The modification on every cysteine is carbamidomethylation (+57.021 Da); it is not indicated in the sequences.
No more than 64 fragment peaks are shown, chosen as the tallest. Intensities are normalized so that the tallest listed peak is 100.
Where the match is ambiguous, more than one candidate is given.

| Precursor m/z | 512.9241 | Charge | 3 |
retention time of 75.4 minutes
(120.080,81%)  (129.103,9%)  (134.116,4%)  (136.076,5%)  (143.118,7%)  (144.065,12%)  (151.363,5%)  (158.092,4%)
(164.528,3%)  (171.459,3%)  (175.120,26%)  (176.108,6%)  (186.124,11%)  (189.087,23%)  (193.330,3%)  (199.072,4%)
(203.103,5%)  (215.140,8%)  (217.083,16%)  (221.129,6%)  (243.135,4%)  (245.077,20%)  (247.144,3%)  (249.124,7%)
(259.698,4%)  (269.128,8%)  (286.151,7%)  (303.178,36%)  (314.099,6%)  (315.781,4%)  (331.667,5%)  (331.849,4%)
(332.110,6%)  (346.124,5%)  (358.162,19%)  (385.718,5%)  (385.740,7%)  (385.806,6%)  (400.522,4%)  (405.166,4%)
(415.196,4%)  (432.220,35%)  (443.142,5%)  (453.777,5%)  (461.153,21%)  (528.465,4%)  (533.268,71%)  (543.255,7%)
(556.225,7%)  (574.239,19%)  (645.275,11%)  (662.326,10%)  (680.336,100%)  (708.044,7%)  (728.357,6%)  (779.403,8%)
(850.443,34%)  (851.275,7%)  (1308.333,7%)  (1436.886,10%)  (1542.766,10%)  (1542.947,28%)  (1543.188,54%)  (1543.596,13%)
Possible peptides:
  DTDELIAVFTEGAR 99%
PTMs: none
Elemental formula: C66H105N17O25
Theoretical neutral mass: 1535.7468 Da
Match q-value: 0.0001
Neutral mass: 1535.750 Da
Ions assigned:
immonium F 120.080
y1-NH3 158.092
y1 175.120
a2 189.087
b2-H2O 199.072
internal EL-CO 215.140
b2 217.083
internal FT-CO 221.129
internal EL 243.135
internal DE 245.077
internal VF 247.144
internal FT 249.124
y3-NH3 286.151
y3 303.178
b3-H2O 314.099
y6-H2O++ 331.667
b3 332.110
internal TDE 346.124
internal DEL 358.162
y4-NH3 415.196
y4 432.220
b4-H2O 443.142
b4 461.153
y5 533.268
b5-H2O 556.225
b5 574.239
y6-H2O 662.326
y6 680.336
y7 779.403
y8 850.443

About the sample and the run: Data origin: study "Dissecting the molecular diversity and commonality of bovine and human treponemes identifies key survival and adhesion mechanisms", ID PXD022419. The sample: organism: Treponema phagedenis; material: cell pellet. Digestion was done with trypsin. Acquisition instrument: Q Exactive.